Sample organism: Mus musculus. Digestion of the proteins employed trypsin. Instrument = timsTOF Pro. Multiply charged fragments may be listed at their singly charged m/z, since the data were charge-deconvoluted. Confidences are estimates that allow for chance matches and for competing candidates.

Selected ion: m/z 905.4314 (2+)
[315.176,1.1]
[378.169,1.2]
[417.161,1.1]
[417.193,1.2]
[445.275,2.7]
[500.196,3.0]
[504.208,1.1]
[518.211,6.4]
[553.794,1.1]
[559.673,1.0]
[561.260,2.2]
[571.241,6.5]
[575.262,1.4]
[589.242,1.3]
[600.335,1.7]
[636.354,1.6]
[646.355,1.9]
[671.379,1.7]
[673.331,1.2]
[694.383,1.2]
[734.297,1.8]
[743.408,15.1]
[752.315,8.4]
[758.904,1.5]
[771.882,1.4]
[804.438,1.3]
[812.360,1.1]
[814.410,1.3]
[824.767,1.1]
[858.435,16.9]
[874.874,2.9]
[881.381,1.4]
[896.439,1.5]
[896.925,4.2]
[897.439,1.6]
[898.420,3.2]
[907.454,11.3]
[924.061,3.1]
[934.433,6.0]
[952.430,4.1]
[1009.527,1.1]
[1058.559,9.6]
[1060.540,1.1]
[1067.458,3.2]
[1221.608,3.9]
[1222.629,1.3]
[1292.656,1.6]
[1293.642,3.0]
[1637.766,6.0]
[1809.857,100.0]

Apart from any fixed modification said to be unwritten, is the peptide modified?
Yes. What should be reported: lactylation on K8.

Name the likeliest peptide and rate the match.
TATDEAYK[Lactyl]DPSNLQGK (good)

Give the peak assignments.
y4 at 445.275 | y6 at 646.355 | y7 at 743.408 | y8 at 858.435 | y9 at 1058.559 | y10 at 1221.608 | y11 at 1292.656 | y14 at 1637.766 | b5 at 518.211 | b6 at 589.242 | b7 at 752.315 | b8 at 952.430 | b9 at 1067.458 | b5-H2O at 500.196 | b6-H2O at 571.241 | b7-H2O at 734.297 | precursor-H2O 2+ at 896.439 | precursor-NH3 2+ at 896.925 | precursor at 1809.857 | internal-ATDE at 417.161

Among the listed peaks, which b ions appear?
b5, b6, b7, b8 and b9.

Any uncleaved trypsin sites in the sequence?
None were missed.